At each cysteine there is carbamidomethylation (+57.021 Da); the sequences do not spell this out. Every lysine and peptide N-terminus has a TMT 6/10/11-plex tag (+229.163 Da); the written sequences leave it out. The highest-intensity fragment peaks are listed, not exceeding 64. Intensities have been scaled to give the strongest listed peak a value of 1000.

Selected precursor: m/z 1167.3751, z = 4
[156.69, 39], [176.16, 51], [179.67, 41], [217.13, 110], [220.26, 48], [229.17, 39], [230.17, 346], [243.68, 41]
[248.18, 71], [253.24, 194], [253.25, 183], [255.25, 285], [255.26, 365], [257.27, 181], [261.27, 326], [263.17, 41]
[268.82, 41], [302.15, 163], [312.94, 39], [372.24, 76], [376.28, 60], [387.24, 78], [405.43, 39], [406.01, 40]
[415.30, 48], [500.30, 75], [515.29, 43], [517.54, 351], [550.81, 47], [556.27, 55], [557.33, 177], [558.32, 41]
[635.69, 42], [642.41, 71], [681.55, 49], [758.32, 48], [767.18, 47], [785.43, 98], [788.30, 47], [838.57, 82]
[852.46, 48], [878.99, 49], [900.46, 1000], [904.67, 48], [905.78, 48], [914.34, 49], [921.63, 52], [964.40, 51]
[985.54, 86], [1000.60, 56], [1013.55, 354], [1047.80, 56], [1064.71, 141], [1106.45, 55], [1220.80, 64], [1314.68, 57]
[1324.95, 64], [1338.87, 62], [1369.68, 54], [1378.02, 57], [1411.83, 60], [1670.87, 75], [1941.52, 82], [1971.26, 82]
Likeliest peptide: AAQGIDDIPFGITSNTDIFKEYEMESDGVALFKK - fairly high, 90%
Elemental formula: C200[13C]16H337N43[15N]4O64S | Calculated mass: 4665.4699 Da | Error: +0.3 ppm | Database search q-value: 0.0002 | Measured neutral mass: 4665.471 Da | Residues whose order the peaks leave open: A1-A2, I5-D6, P9-G11, I12-D27, G28-V29, A30-K33
Assigned peaks:
[156.69, 39] [?], [176.16, 51] [?], [179.67, 41] [?], [217.13, 110] [?], [220.26, 48] [?], [229.17, 39] [?], [230.17, 346] [cleaved tag], [243.68, 41] [?]
[248.18, 71] [?], [253.24, 194] [?], [253.25, 183] [?], [255.25, 285] [?], [255.26, 365] [?], [257.27, 181] [?], [261.27, 326] [?], [263.17, 41] [?]
[268.82, 41] [?], [302.15, 163] [internal-PFG], [312.94, 39] [?], [372.24, 76] [b2], [376.28, 60] [y1], [387.24, 78] [?], [405.43, 39] [?], [406.01, 40] [?]
[415.30, 48] [?], [500.30, 75] [b3], [515.29, 43] [?], [517.54, 351] [?], [550.81, 47] [?], [556.27, 55] [?], [557.33, 177] [b4], [558.32, 41] [?]
[635.69, 42] [?], [642.41, 71] [?], [681.55, 49] [?], [758.32, 48] [?], [767.18, 47] [?], [785.43, 98] [b6], [788.30, 47] [?], [838.57, 82] [?]
[852.46, 48] [?], [878.99, 49] [?], [900.46, 1000] [b7], [904.67, 48] [?], [905.78, 48] [?], [914.34, 49] [?], [921.63, 52] [?], [964.40, 51] [?]
[985.54, 86] [?], [1000.60, 56] [?], [1013.55, 354] [b8], [1047.80, 56] [?], [1064.71, 141] [y5], [1106.45, 55] [?], [1220.80, 64] [y7], [1314.68, 57] [b11]
[1324.95, 64] [?], [1338.87, 62] [?], [1369.68, 54] [?], [1378.02, 57] [?], [1411.83, 60] [?], [1670.87, 75] [?], [1941.52, 82] [y28++], [1971.26, 82] [?]

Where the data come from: This one is from Mytilus galloprovincialis. Protein extraction, acetone precipitation, TCEP reduction, iodoacetamide alkylation, trypsin digestion, TMT10plex labelling, multiplexing and pre-fractionation into 8 fractions; LC-ESI-MS/MS on an LTQ Orbitrap Elite. The sample: material: oocytes; multiplexed conditions: seawater control, DMSO 1.5 M, ethylene glycol 1.5 M, each cryoprotectant with flash freezing or monitored slow freezing; fraction: 6. For digestion, trypsin was used. Mass spectrometer used: LTQ Orbitrap Elite.